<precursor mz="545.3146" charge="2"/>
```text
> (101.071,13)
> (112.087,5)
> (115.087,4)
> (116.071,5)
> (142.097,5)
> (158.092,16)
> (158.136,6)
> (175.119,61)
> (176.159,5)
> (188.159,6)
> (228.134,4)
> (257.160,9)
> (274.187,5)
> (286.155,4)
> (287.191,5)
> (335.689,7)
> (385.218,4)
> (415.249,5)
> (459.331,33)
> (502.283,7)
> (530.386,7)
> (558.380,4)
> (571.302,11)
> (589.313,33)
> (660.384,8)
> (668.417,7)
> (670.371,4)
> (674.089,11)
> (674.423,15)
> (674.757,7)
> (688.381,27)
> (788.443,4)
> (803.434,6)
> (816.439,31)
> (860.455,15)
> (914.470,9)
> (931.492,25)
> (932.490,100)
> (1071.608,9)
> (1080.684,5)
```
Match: (tmt)-GGASSVQVR
Assignment confidence: confident, 99%
PTMs: a TMT 6/10/11-plex tag on the N-terminus; Chemical formula: C42[13C]4H81N14[15N]O15; Theoretical neutral mass: 1088.6141 Da; Bond coverage: 7 of 8; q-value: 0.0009; Protein match: C2 domain-containing protein (NEMVEDRAFT_v1g166469, A7S4W3); Position in protein: 41-49; Protein's organism: Nematostella vectensis
Peak labels:
175.119: y(1)
589.313: b(5)
816.439: b(7)
688.381: b(6)
158.092: y(1)-NH3
101.071: immonium Q
571.302: b(5)-H2O
257.160: y(2)-NH3
660.384: a(6)
502.283: b(4)
803.434: y(8)
112.087: immonium R-NH3
415.249: b(3)
287.191: b(1)
274.187: y(2)
670.371: b(6)-H2O
788.443: a(7)
228.134: int(VQ)
385.218: y(3)-NH3

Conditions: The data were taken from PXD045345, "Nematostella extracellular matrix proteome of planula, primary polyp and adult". Species of origin: Nematostella vectensis. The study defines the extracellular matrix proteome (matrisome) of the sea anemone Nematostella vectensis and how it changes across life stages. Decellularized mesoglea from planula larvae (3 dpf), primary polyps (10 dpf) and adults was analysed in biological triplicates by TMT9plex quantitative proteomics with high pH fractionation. Recorded for this sample: material: decellularized mesoglea (extracellular matrix). Digestion protease: trypsin. Recorded on Q Exactive.